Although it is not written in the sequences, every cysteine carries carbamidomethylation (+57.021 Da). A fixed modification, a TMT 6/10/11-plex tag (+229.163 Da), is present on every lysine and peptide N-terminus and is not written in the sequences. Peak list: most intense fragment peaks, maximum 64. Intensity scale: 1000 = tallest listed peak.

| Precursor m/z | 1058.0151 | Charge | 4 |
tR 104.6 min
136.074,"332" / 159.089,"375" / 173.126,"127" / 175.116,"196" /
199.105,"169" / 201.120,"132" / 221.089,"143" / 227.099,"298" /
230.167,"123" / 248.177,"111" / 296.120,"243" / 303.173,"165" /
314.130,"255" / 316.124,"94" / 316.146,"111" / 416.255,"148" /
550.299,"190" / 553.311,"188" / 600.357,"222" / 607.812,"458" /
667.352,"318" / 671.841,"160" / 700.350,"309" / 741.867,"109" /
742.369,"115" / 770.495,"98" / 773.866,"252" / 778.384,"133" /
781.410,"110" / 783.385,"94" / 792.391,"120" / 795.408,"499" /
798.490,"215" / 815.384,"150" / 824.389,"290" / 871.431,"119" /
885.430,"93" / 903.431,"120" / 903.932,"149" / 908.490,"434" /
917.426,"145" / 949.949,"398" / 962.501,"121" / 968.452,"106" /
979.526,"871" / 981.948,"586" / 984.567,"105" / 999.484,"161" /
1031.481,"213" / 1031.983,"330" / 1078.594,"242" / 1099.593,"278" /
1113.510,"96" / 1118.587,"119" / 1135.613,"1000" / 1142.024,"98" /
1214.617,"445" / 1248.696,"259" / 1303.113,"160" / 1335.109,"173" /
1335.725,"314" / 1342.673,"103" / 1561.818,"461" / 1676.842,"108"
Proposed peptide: VRDVVWDDQGM[Oxidation]TWEVYGASLDPESLGVAIQNHLQR
How sure: confident, 99%
Mods: oxidation on M11
Molecular formula: C183[13C]4H287N50[15N]O59S
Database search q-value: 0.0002
Protein match: G protein-regulated inducer of neurite outgrowth 3 (Gprin3, Q8BWS5)
Position in protein: 668-702
Measured neutral mass: 4228.031 Da
Fragment ions: 136.074: imm Y | 159.089: imm W | 173.126: internal-SL-CO | 175.116: y1 | 199.105: internal-PE-CO | 201.120: internal-SL | 221.089: internal-YG | 227.099: internal-PE | 230.167: cleaved tag | 296.120: internal-PES-H2O | 303.173: y2 | 314.130: internal-PES | 316.124: internal-WE | 316.146: internal-SLD | 416.255: y3 | 550.299: b7++ | 553.311: y4 | 600.357: b3 | 607.812: b8++ | 667.352: y5 | 671.841: b9++ | 700.350: b10++ | 770.495: a5 | 773.866: b11++ | 778.384: y6-NH3 | 781.410: y14++ | 795.408: y6 | 798.490: b5 | 815.384: b12-H2O++ | 824.389: b12++ | 908.490: y7 | 917.426: b13++ | 962.501: y8-NH3 | 979.526: y8 | 981.948: b14++ | 984.567: b6 | 1031.481: b15++ | 1031.983: b15++ 13C | 1078.594: y9 | 1099.593: b7 | 1118.587: y10-NH3 | 1135.613: y10 | 1214.617: b8 | 1248.696: y11 | 1335.725: y12 | 1342.673: b9 | 1561.818: y14 | 1676.842: y15

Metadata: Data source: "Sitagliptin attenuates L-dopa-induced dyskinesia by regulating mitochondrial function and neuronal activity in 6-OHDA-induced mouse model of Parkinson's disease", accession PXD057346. In terms of species, the sample is from Mus musculus. Digestion protease: trypsin. The measurements used Orbitrap Exploris 240 as the mass spectrometer and HCD for fragmentation.